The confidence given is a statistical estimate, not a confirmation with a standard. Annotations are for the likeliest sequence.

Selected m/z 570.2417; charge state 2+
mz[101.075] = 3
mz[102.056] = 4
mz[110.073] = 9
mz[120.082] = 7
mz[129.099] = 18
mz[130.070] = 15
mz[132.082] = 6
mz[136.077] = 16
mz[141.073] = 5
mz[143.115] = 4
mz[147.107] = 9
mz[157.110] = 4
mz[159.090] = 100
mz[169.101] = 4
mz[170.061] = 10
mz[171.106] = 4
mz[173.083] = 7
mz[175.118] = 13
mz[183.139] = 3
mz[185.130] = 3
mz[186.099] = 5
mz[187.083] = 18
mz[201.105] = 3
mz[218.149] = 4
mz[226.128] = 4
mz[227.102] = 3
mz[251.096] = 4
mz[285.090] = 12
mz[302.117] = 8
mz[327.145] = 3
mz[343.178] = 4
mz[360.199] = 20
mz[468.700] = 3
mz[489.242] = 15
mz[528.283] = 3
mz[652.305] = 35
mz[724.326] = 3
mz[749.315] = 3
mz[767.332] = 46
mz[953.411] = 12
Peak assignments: 175.12 -> y1 | 360.20 -> y3 | 489.24 -> y4 | 652.31 -> y5 | 767.33 -> y6 | 953.41 -> y7 | 749.32 -> y6-H2O | 468.70 -> y7-NH3 2+ | 102.06 -> immonium E | 136.08 -> immonium Y | 159.09 -> immonium W
Likeliest peptide: DAWDYEGQR
Reliability: high
Close rivals: none
PTMs: none; Molecular formula: C49H66N14O18; Calculated monoisotopic mass: 1138.4680 Da; Backbone bonds with an ion: 6 of 8; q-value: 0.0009; Source protein: Integrase core domain containing protein (KY290_020939, A0ABQ7V247); Position in protein: 78-86; Taxon: Solanum tuberosum; Observed mass: 1138.469 Da

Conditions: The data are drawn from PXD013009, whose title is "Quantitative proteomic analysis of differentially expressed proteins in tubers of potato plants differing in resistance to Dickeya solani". Species sampled: Solanum tuberosum. Sample conditions: material: tuber tissue. Proteins were digested with trypsin. MS/MS acquired on Q Exactive.